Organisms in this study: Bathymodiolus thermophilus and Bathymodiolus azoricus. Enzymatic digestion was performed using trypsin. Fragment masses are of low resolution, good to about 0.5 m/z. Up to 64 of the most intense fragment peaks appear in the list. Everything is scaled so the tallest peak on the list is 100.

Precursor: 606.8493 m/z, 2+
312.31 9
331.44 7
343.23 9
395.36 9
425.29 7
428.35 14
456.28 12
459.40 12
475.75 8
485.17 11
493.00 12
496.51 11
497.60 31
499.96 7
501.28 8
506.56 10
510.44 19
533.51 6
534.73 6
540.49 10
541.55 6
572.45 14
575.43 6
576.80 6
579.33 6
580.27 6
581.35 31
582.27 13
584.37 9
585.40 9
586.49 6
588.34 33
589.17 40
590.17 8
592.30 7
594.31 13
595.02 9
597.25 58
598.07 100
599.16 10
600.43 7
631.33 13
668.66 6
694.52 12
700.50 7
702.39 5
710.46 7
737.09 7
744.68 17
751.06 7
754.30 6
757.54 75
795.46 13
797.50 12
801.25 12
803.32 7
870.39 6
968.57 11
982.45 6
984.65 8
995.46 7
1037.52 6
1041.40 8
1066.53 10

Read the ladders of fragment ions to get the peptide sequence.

The 2+ precursor ion, m/z 606.8493, has neutral mass 1211.684 Da.

Beginning at water plus a proton (19.018), read the y ions from the C-terminus:
y 331.44: +312.42 = maybe R + R
y 459.40: +127.96 = K/Q
y 572.45: +113.05 = L/I
y 700.50: +128.05 = K/Q
y 757.54: +57.04 = G
y 984.65: +227.11 = a gap (could be A + R, or K/Q + V, or L/I + N, in either order)
Interval from the last y ion to the full peptide (MH+): 228.04 = a gap (could be D + L/I, or E + V, or M + P, or N + N, in either order)

b ladder, read from the N-terminal end, beginning with a proton (1.007):
b 343.23: +342.22 = a gap (could be R + W, in either order)
b 456.28: +113.05 = L/I
b 754.30: +298.02 = a stretch that the mass alone does not identify
b 995.46: +241.16 = a gap (could be K/Q + L/I, in either order)
b 1066.53: +71.07 = A
Between the last b ion and the whole peptide (MH+ - H2O): 128.15 = K/Q

The complement of y 984.65 lies 114.18 from b 343.23: N
The complement of y 331.44 lies 113.20 from b 995.46: L/I

Combined: [228.04 Da]NLG(K/Q)L(K/Q)LA(K/Q). These steps give only the mass of each gap. L = Leu or Ile.

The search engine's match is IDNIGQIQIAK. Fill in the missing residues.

ID weighs 228.111, for the gap of 228.04.
Whole peptide: calculated 1211.687 Da, measured 1211.684.

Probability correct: 99%
Peak annotations: 331.44 is y3+, 459.40 is y4+, 572.45 is y5+, 700.50 is y6+, 757.54 is y7+, 984.65 is y9+, 493.00 is y9++, 343.23 is b3+, 456.28 is b4+, 754.30 is b7+, 995.46 is b9+, 1066.53 is b10+, 428.35 is a4+, 598.07 is prec-H2O++